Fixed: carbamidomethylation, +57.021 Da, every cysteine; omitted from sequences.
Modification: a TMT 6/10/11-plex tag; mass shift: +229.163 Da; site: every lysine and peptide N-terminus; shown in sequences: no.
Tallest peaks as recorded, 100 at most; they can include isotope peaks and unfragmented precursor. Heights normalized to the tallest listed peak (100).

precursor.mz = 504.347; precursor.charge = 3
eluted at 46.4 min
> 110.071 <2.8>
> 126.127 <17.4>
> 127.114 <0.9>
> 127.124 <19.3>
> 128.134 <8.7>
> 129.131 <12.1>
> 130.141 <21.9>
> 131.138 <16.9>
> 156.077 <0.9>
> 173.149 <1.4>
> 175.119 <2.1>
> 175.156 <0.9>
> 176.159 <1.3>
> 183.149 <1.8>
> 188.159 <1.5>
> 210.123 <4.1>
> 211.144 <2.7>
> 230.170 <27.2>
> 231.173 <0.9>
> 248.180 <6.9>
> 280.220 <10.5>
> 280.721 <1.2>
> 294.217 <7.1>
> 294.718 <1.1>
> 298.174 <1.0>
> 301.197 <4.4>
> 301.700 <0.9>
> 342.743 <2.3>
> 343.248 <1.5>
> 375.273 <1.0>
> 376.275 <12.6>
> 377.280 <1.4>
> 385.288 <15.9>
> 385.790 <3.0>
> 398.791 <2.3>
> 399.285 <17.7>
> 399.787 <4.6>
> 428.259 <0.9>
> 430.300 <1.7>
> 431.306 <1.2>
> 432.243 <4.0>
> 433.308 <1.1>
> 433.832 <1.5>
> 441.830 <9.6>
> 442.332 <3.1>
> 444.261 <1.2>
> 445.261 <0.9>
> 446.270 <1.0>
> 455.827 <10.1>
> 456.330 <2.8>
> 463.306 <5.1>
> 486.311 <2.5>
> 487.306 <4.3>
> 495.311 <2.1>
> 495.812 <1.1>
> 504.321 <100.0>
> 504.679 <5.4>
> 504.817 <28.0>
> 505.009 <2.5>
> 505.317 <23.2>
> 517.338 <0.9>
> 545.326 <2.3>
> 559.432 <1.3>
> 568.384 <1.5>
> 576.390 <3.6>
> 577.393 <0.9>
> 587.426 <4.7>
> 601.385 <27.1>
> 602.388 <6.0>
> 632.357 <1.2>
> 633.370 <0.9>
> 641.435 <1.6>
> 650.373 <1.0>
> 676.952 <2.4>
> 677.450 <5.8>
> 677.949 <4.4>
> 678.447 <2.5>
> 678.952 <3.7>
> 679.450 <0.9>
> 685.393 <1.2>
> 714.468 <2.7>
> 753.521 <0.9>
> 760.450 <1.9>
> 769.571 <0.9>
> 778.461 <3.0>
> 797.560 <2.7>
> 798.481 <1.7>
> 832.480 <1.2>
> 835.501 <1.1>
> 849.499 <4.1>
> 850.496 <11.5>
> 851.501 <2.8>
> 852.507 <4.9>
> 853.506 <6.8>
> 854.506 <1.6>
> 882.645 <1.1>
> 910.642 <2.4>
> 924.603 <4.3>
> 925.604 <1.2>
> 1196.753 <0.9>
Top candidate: KPIIPQK (prob. 0.80)
Neutral mass: 1510.019 Da
Annotation: y1 376.275, y3 601.385, y3^2 301.197, y4 714.468, y6 924.603, b1 587.426, b1^2 294.217, b2^2 342.743, b3 797.560, b3^2 399.285, b4 910.642, b4^2 455.827, b6^2 568.384, y2-NH3 487.306, a1 559.432, a3 769.571, tag ion 230.170, tag reporter 126.127, tag reporter 127.124, tag reporter 128.134, tag reporter 129.131, tag reporter 130.141, tag reporter 131.138, tag ion M+1 231.173, b1^2 M+1 294.718, y3^2 M+1 301.700, b2^2 M+1 343.248, y1 M+1 377.280, b3^2 M+1 399.787, b4^2 M+1 456.330, y3 M+1 602.388, y6 M+1 925.604

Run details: The study covers Homo sapiens and Mus musculus. The protein sample was treated with trypsin for digestion. Note that fragmentation was by HCD.